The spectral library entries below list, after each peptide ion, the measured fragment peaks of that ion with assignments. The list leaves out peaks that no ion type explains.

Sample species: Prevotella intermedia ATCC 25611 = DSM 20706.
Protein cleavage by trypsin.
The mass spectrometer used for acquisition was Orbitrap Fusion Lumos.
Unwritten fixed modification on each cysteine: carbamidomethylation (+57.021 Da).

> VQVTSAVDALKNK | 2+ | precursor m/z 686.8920
129.102	5	y1-H2O
183.113	3	internal VT-H2O
200.139	10	a2
201.123	2	internal VT
211.107	19	b2-NH3
228.134	100	b2
261.155	9	y2
327.203	17	b3
389.251	11	y3
410.239	4	b4-H2O
428.249	5	b4
502.335	5	y4
523.794	4	y10^2
564.324	3	y11-H2O^2
573.328	10	y11^2
573.373	8	y5
628.354	12	y12-H2O^2
637.360	4	y12^2
787.467	13	y7
858.504	13	y8
928.514	3	y9-NH3
945.536	24	y9
1029.565	4	y10-NH3
1046.583	59	y10
1127.643	5	y11-H2O
1128.638	6	y11-H2O isotope
1145.653	57	y11
Confidence: 0.99

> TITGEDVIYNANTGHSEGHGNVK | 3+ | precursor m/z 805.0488
159.076	6	internal TG
187.144	100	a2
215.139	28	b2
288.119	6	internal TGE
302.098	6	internal GED
401.167	5	internal GEDV
403.146	15	internal TGED
417.246	8	y4
474.219	8	y9-NH3^2
611.326	6	y6
711.329	9	y14^2
740.371	4	y7
784.353	7	y15-NH3^2
792.862	23	y15^2
827.401	8	y8
849.404	18	y16^2
898.938	6	y17^2
956.451	7	y18^2
956.953	10	y18^2 isotope
964.458	7	y9
1021.479	13	y10
1049.487	6	y20^2
1049.984	9	y20^2 isotope
1091.503	5	y21-NH3^2
1100.007	17	y21^2
1122.530	7	y11
1219.555	4	y12-NH3
1236.572	11	y12
1307.609	7	y13
1421.652	10	y14
1422.652	10	y14 isotope
1584.717	15	y15
1697.796	4	y16
Confidence: 0.99

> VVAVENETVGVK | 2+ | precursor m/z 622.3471
129.102	20	y1-H2O
130.086	8	y1-NH3
143.118	18	internal VA-CO
147.113	22	y1
171.113	11	internal VA
171.149	83	a2
181.133	4	b2-H2O
199.144	59	b2
270.181	37	b3
303.203	12	y3
402.271	10	y4
503.318	11	y5
746.404	27	y7
857.435	7	y8-H2O
875.446	56	y8
974.514	33	y9
1028.534	4	y10-NH3
1045.551	100	y10
1144.621	5	y11
Confidence: 0.99

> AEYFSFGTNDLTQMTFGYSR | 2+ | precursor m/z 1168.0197
120.080	26	Imm-F
136.076	68	Imm-Y
173.092	14	a2
175.119	13	y1
201.087	46	b2
207.112	8	internal FS-CO
235.108	11	internal FS
262.151	21	y2
283.144	23	internal YF-CO
311.139	13	internal YF
364.151	49	b3
380.161	14	internal MTF
398.171	9	internal YFS
425.215	9	y3
482.236	48	y4
580.240	11	b5-H2O
629.305	31	y5
730.352	54	y6
861.392	43	y7
972.426	10	y8-NH3
989.451	44	y8
1090.498	72	y9
1203.583	57	y10
1318.609	28	y11
1432.651	41	y12
1533.699	32	y13
1572.708	10	y14-H2O
1573.707	18	y14-NH3
1590.720	100	y14
1737.789	44	y15
1824.819	37	y16
Confidence: 0.99

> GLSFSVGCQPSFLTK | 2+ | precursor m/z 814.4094
120.080	30	Imm-F
143.118	30	a2
147.113	12	y1
171.113	29	b2
207.113	30	internal SF-CO
235.108	20	internal SF
240.134	26	b3-H2O
248.161	23	y2
258.145	32	b3
289.097	7	internal CQ
304.129	18	internal SFS-H2O
322.140	12	internal SFS
332.161	12	internal PSF
346.118	8	internal GCQ
361.245	18	y3
387.203	7	b4-H2O
391.198	18	internal FSVG
445.245	13	internal PSFL
460.220	11	internal QPSF
508.313	14	y4
546.294	7	internal PSFLT
674.387	8	y6-H2O
692.398	100	y6
790.355	8	b8-H2O
802.446	8	y7-H2O
803.434	18	y7-NH3
980.487	17	y8
1037.508	99	y9
1136.576	26	y10
1137.579	31	y10 isotope
1223.608	35	y11
1224.611	36	y11 isotope
Confidence: 0.99